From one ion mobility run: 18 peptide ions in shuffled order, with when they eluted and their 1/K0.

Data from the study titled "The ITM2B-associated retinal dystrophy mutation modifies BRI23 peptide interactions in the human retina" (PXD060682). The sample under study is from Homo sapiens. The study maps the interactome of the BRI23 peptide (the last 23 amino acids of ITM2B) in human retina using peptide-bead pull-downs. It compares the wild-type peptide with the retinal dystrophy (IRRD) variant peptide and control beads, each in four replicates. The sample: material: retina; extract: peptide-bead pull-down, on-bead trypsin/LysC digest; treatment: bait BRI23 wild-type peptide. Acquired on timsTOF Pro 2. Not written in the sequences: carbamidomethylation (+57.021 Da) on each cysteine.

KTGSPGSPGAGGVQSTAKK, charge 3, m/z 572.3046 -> 1/K0 0.862, RT 5.3 min
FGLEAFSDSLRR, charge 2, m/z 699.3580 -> 1/K0 1.046, RT 32.9 min
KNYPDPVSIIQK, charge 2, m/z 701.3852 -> 1/K0 0.995, RT 24.0 min
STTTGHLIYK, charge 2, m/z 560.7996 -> 1/K0 0.896, RT 10.7 min
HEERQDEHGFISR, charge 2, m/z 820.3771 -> 1/K0 1.043, RT 7.8 min
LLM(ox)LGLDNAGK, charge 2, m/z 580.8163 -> 1/K0 0.918, RT 32.9 min
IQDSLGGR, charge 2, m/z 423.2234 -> 1/K0 0.757, RT 9.3 min
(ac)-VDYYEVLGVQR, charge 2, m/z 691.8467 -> 1/K0 1.010, RT 39.7 min
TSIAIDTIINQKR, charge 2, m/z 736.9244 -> 1/K0 1.077, RT 28.7 min
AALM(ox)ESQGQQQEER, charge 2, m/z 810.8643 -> 1/K0 1.023, RT 10.3 min
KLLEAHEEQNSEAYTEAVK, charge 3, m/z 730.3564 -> 1/K0 0.901, RT 14.4 min
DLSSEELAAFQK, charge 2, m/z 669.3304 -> 1/K0 0.967, RT 30.5 min
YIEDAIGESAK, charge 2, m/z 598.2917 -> 1/K0 0.913, RT 15.9 min
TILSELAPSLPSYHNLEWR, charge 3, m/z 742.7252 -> 1/K0 0.919, RT 40.4 min
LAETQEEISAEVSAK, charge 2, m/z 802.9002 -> 1/K0 1.048, RT 20.1 min
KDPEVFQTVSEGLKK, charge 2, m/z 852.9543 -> 1/K0 1.160, RT 22.9 min
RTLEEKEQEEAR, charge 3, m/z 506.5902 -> 1/K0 0.794, RT 5.7 min
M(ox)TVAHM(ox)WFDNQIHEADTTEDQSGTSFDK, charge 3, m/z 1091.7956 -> 1/K0 1.096, RT 25.8 min